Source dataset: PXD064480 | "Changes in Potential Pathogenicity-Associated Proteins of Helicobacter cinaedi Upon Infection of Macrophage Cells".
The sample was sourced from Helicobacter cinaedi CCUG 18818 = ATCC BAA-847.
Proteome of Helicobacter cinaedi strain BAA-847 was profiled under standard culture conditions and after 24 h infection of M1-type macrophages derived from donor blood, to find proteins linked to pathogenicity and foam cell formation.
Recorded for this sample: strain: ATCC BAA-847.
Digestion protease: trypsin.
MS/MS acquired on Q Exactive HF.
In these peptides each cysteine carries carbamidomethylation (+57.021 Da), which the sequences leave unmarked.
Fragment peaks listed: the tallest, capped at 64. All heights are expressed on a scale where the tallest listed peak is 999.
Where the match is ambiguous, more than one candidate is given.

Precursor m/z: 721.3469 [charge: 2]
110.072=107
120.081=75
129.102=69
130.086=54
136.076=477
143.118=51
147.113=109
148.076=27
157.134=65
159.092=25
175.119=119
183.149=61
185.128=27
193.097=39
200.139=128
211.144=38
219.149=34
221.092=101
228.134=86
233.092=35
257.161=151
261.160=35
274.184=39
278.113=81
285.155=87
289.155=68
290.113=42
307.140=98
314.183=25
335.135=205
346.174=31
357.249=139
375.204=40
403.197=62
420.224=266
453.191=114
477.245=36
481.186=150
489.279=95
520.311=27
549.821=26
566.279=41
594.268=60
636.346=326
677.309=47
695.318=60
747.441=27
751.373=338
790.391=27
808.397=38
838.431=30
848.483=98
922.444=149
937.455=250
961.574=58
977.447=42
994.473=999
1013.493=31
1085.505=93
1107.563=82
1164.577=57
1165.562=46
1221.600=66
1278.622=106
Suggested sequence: YGGGIGWDFSQVR, 99%
Modifications: none | Monoisotopic mass: 1440.6786 Da | Precursor mass error: +0.4 ppm | Share of listed intensity explained: 62% | Order taken from the database: S10-Q11
Peaks accounted for:
110.072=107 n/a
120.081=75 imm(F)
129.102=69 n/a
130.086=54 n/a
136.076=477 imm(Y)
143.118=51 n/a
147.113=109 n/a
148.076=27 n/a
157.134=65 n/a
159.092=25 imm(W)
175.119=119 y1
183.149=61 n/a
185.128=27 n/a
193.097=39 a2
200.139=128 internal QV-CO
211.144=38 n/a
219.149=34 n/a
221.092=101 b2
228.134=86 internal QV
233.092=35 n/a
257.161=151 y2-NH3
261.160=35 n/a
274.184=39 y2
278.113=81 b3
285.155=87 internal GGGI
289.155=68 n/a
290.113=42 n/a
307.140=98 a4
314.183=25 n/a
335.135=205 b4
346.174=31 n/a
357.249=139 n/a
375.204=40 n/a
403.197=62 n/a
420.224=266 n/a
453.191=114 n/a
477.245=36 n/a
481.186=150 n/a
489.279=95 y4
520.311=27 n/a
549.821=26 n/a
566.279=41 n/a
594.268=60 n/a
636.346=326 y5
677.309=47 n/a
695.318=60 n/a
747.441=27 n/a
751.373=338 y6
790.391=27 n/a
808.397=38 n/a
838.431=30 n/a
848.483=98 n/a
922.444=149 n/a
937.455=250 y7
961.574=58 n/a
977.447=42 y8-NH3
994.473=999 y8
1013.493=31 n/a
1085.505=93 n/a
1107.563=82 y9
1164.577=57 y10
1165.562=46 n/a
1221.600=66 y11
1278.622=106 y12